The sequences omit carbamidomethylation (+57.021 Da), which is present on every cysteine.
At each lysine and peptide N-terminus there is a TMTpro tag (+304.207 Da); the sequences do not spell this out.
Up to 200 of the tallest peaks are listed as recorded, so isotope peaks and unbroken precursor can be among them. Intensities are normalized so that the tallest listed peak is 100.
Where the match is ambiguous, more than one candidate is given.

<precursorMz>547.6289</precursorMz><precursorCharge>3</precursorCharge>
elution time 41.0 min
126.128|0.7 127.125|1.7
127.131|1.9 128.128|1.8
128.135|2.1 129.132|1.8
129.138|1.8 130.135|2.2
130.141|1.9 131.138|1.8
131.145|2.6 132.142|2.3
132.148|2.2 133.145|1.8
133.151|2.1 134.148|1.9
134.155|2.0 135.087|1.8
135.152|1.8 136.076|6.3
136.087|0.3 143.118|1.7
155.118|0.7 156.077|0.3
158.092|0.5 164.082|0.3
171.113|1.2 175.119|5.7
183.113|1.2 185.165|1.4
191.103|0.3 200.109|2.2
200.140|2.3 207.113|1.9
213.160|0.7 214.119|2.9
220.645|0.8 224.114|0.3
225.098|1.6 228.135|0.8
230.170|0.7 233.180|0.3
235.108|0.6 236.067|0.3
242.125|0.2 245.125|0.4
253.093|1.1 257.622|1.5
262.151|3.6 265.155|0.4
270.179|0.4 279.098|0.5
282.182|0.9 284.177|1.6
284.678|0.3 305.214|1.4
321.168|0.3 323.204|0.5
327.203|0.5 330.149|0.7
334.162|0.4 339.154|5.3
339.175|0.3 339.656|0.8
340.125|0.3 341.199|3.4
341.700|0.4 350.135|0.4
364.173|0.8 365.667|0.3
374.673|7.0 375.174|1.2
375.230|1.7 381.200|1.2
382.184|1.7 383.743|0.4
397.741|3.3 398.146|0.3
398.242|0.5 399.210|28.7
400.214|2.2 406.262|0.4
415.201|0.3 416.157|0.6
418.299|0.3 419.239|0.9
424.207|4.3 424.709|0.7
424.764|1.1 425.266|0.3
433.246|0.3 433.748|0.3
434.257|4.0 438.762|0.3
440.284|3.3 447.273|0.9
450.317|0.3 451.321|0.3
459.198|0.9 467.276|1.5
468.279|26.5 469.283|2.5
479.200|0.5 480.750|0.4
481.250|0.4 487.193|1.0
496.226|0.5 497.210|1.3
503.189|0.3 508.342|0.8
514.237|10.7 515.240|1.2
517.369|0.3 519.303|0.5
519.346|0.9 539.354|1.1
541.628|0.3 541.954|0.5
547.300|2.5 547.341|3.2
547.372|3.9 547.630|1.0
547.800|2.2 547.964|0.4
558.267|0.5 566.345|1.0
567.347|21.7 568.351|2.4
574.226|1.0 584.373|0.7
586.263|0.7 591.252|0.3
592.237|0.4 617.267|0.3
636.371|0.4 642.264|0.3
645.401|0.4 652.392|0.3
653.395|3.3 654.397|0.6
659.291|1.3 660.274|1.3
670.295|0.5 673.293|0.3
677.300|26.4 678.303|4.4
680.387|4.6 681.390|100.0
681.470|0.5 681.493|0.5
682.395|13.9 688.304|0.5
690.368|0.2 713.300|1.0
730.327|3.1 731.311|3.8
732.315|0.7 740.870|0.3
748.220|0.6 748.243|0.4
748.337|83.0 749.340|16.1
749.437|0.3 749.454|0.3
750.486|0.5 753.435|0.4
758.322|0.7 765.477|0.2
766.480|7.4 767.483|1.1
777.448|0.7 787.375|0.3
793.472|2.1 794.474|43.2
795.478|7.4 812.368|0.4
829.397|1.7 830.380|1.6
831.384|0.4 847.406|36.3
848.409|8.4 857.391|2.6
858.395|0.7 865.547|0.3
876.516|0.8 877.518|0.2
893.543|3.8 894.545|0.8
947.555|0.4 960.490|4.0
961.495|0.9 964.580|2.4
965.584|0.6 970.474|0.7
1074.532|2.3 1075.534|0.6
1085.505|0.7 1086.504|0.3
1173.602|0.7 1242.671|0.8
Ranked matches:
1) YVNIVAYDHSR - secure
Mods: only the fixed ones | Precursor error: +0.4 ppm | From protein: Receptor-type tyrosine-protein phosphatase zeta (Ptprz1, B9EKR1) | Measured neutral mass: 1639.865 Da | Order taken from the database: none
Matched peaks: y(1) = 175.119; y(2) = 262.151; y(3) = 399.210; y(3)^2+ = 200.109; y(4) = 514.237; y(4)^2+ = 257.622; y(5) = 677.300; y(5)^2+ = 339.154; y(6) = 748.337; y(6)^2+ = 374.673; y(7) = 847.406; y(7)^2+ = 424.207; y(8) = 960.490; y(8)^2+ = 480.750; y(9) = 1074.532; y(10) = 1173.602; b(1) = 468.279; b(2) = 567.347; b(3) = 681.390; b(4) = 794.474; b(5) = 893.543; b(6) = 964.580; b(8) = 1242.671; b(9)^2+ = 690.368; y(1)-NH3 = 158.092; y(2)-NH3 = 245.125; y(3)-H2O = 381.200; y(3)-NH3 = 382.184; y(3)-H2O^2+ = 191.103; y(4)-H2O = 496.226; y(4)-NH3 = 497.210; y(5)-H2O = 659.291; y(5)-NH3 = 660.274; y(5)-H2O^2+ = 330.149; y(6)-H2O = 730.327; y(6)-NH3 = 731.311; y(6)-H2O^2+ = 365.667; y(7)-H2O = 829.397; y(7)-NH3 = 830.380; y(7)-H2O^2+ = 415.201; b(4)-NH3 = 777.448; b(5)-NH3 = 876.516; b(6)-NH3 = 947.555; a(1) = 440.284; a(2) = 539.354; a(3) = 653.395; a(4) = 766.480; a(5) = 865.547; precursor-H2O^3+ = 541.628; precursor-NH3^3+ = 541.954; precursor^3+ = 547.630; internal VA-CO = 143.118; internal VA = 171.113; internal IV-CO = 185.165; internal NI-CO = 200.140; internal AY-CO = 207.113; internal IV = 213.160; internal VN = 214.119; internal HS = 225.098; internal NI = 228.135; internal AY = 235.108; internal DH = 253.093; internal YD = 279.098; internal VNI = 327.203; internal DHS = 340.125; internal AYD = 350.135; internal NIVA = 398.242; internal YDH = 416.157; internal AYDH = 487.193; internal YDHS = 503.189; immonium Y = 136.076; whole tag = 305.214; tag reporter = 126.128; tag reporter = 127.125; tag reporter = 127.131; tag reporter = 128.128; tag reporter = 128.135; tag reporter = 129.132; tag reporter = 129.138; tag reporter = 130.135; tag reporter = 130.141; tag reporter = 131.138; tag reporter = 131.145; tag reporter = 132.142; tag reporter = 132.148; tag reporter = 133.145; tag reporter = 133.151; tag reporter = 134.148; tag reporter = 134.155; tag reporter = 135.152; y(5)^2+ 13C = 339.656; y(6)^2+ 13C = 375.174; y(3) 13C = 400.214; y(7)^2+ 13C = 424.709; b(1) 13C = 469.283; y(8)^2+ 13C = 481.250; y(4) 13C = 515.240; precursor^3+ 13C = 547.964; b(2) 13C = 568.351; a(3) 13C = 654.397; y(5) 13C = 678.303; b(3) 13C = 682.395; y(6)-NH3 13C = 732.315; y(6) 13C = 749.340; a(4) 13C = 767.483; b(4) 13C = 795.478; y(7)-NH3 13C = 831.384; y(7) 13C = 848.409; b(5)-NH3 13C = 877.518; b(5) 13C = 894.545; y(8) 13C = 961.495; b(6) 13C = 965.584; y(9) 13C = 1075.534

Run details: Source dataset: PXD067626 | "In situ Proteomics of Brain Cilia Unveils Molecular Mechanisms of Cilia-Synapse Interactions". Sample from Mus musculus. Proximity biotinylation with an Arl13b-TurboID knock-in mouse was used to map the proteome of primary cilia in brain and compare it with kidney cilia. Streptavidin-enriched biotinylated proteins from TurboID and control tissues were quantified by multiplexed TMTpro proteomics after high-pH fractionation. Recorded for this sample: extract: streptavidin-enriched biotinylated proteins; fraction: fraction 6. The sample was digested using trypsin. Ion dissociation was performed by HCD.